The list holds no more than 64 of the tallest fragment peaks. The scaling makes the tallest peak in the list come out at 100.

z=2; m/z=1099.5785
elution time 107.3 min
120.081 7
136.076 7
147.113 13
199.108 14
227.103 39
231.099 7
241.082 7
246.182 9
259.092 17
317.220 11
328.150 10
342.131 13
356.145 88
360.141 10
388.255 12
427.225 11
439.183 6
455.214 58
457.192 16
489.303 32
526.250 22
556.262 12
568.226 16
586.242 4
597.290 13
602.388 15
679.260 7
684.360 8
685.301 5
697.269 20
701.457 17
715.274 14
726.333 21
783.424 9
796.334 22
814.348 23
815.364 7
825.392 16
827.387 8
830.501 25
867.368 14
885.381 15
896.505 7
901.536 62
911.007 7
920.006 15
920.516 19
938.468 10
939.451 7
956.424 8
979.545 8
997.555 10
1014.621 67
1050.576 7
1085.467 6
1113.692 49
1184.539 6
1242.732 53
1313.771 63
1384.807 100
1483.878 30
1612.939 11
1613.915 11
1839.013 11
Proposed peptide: EETPEEVAAEVLAEVITAAVK
Reliability: confident
Also possible: none found
PTMs: none | Theoretical neutral mass: 2197.1366 Da | Intensity explained: 85% | Backbone bonds with an ion: 19 of 20 | From protein: A-kinase anchor protein 8 (Akap8, Q9DBR0) | Protein's organism: Mus musculus | Precursor neutral mass: 2197.142 Da | Residues whose order the peaks leave open: none
Labelled peaks: {"y1": 147.113, "y2": 246.182, "y3": 317.220, "y4": 388.255, "y5": 489.303, "y6": 602.388, "y7": 701.457, "y8": 830.501, "y9": 901.536, "y10": 1014.621, "y11": 1113.692, "y12": 1242.732, "y13": 1313.771, "y14": 1384.807, "y15": 1483.878, "y18": 1839.013, "y18^2+": 920.006, "b2": 259.092, "b3": 360.141, "b4": 457.192, "b5": 586.242, "b6": 715.274, "b7": 814.348, "b8": 885.381, "b9": 956.424, "b10": 1085.467, "b11": 1184.539, "y18-H2O^2+": 911.007, "b2-H2O": 241.082, "b3-H2O": 342.131, "b4-H2O": 439.183, "b5-H2O": 568.226, "b6-H2O": 697.269, "b7-H2O": 796.334, "b8-H2O": 867.368, "a2": 231.099, "int. TP": 199.108, "int. PE": 227.103, "int. ETP": 328.150, "int. PEE": 356.145, "int. PEEV": 455.214, "int. PEEVA": 526.250, "int. PEEVAA": 597.290, "y18^2+ isotope": 920.516}

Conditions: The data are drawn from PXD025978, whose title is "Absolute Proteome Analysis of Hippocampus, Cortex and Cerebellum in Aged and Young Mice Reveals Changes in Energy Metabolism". The sample analysed here came from Mus musculus. Sample conditions: strain: C57BL/10J; extract: SDS lysate, MED FASP LysC and trypsin digest. The peptides result from digestion with trypsin. Mass spectrometer Q Exactive HF, fragmentation HCD.